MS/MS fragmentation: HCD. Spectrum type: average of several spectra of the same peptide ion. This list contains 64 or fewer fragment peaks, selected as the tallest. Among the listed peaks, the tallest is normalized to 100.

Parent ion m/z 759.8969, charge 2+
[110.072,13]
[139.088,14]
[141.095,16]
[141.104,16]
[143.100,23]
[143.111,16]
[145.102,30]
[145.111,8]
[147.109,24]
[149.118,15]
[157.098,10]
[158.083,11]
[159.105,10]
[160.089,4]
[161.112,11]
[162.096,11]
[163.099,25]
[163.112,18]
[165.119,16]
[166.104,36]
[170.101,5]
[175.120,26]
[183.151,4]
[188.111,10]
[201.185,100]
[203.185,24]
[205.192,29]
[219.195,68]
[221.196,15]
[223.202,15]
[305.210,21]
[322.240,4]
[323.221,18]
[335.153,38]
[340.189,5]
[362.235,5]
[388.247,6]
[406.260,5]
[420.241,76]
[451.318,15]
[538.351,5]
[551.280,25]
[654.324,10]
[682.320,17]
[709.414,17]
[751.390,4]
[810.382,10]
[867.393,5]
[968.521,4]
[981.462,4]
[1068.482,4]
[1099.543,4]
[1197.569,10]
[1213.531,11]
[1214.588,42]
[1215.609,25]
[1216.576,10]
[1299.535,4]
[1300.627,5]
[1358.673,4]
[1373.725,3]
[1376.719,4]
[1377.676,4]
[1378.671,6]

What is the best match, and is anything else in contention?
[iTRAQ8plex]-DMMQGNSK[iTRAQ8plex] 0.99

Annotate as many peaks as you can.
305.210 -> intact tag, 420.241 -> b1, 451.318 -> y1, 538.351 -> y2, 551.280 -> b2, 654.324 -> a3, 682.320 -> b3, 709.414 -> y4, 751.390 -> precursor-NH3++, 810.382 -> b4, 867.393 -> b5, 968.521 -> y6, 1068.482 -> b7, 1099.543 -> y7

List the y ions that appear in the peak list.
y1, y2, y4, y6 and y7.